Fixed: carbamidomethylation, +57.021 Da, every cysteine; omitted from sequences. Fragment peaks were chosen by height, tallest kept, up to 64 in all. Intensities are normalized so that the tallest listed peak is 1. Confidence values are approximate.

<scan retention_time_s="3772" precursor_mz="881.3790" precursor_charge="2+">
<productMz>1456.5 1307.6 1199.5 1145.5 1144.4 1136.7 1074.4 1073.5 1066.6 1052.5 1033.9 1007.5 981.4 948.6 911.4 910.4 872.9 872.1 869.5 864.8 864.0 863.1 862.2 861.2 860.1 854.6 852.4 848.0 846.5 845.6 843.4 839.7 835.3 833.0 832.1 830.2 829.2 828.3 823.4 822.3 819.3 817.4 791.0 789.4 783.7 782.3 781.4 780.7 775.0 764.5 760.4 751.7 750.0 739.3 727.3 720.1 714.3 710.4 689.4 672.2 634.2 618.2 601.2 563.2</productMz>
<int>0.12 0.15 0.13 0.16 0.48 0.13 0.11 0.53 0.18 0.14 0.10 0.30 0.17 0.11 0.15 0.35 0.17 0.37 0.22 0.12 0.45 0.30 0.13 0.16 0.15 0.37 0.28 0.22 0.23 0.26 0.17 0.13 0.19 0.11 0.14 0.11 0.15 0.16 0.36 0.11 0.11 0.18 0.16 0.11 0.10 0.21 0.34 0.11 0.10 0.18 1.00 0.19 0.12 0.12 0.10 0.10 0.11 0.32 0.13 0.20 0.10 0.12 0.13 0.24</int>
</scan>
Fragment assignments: y4 at 563.2 | y5 +F at 710.4 | y6 +A at 781.4 | y7 +E at 910.4 | y8 +Y at 1073.5 | y9 +A at 1144.4 | y10 +Y at 1307.6 | y12^2 +PD at 760.4 | y13^2 +N at 817.4 | b6 at 618.2 | b7 +A at 689.4 | b8 +Y at 852.4 | b9 +E at 981.4 | b10 +A at 1052.5 | b11 +F at 1199.5 | b13 +EQ at 1456.5 | b6-17 at 601.2 | b7-17 at 672.2 | b8-17 at 835.3 | prec-18^2 at 872.1 | y6 M+1 at 782.3 | y7 M+1 at 911.4 | y8 M+1 at 1074.4 | y9 M+1 at 1145.5
Putative IDs: {"AGNPDYAYEAFEQMR": 0.99}
Calculated monoisotopic mass: 1760.7464 Da
Precursor mass error: -1.7 ppm
Bonds covered: 10 of 14
Observed mass: 1760.743 Da

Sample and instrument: Proteins were subjected to digestion with trypsin. The experiment used CID for fragmentation. Fragments were measured at unit resolution, so match them within 0.5 m/z.